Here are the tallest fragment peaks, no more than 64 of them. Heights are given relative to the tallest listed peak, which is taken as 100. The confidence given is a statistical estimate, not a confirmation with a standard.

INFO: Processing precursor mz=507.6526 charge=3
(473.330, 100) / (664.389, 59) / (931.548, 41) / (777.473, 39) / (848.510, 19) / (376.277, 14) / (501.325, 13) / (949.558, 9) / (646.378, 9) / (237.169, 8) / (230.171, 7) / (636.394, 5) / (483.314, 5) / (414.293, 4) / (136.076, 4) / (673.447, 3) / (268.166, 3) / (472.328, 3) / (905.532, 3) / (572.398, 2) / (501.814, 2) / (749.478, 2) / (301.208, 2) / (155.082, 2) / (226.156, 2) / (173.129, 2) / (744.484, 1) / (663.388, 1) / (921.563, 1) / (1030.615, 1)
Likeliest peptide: (tmt)-AISYLATVPK(tmt) (confident, 99%)
Modifications: a TMT 6/10/11-plex tag on the N-terminus and a TMT 6/10/11-plex tag on K10
Molecular formula: C66[13C]8H123N13[15N]2O18
Calculated monoisotopic mass: 1519.9380 Da
Precursor mass error: -1.3 ppm
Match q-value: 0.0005
Protein: DnaJ homolog subfamily C member 25 (Dnajc25, A2ALW5)
Position in protein: 171-180
Species: Mus musculus
Stretches of unproven order: none
Matched peaks: 376.28 = y1; 473.33 = y2; 237.17 = y2 2+; 572.40 = y3; 673.45 = y4; 744.48 = y5; 301.21 = b1; 414.29 = b2; 501.33 = b3; 664.39 = b4; 777.47 = b5; 848.51 = b6; 949.56 = b7; 501.81 = y7-H2O 2+; 483.31 = b3-H2O; 646.38 = b4-H2O; 931.55 = b7-H2O; 1030.62 = b8-H2O; 636.39 = a4; 749.48 = a5; 921.56 = a7; 136.08 = imm. Y; 230.17 = tag ion

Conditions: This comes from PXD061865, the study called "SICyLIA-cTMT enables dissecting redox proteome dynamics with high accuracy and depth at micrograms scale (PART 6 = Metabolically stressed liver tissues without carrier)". Species sampled: Mus musculus. The sample: strain: C57BL/6J background; material: liver; tmt channels: wild type and ob/ob mouse livers. The peptides result from digestion with trypsin. MS used: Orbitrap Fusion Lumos. The peak lists were processed by MaxQuant, which moves fragments of known charge to their 1+ m/z.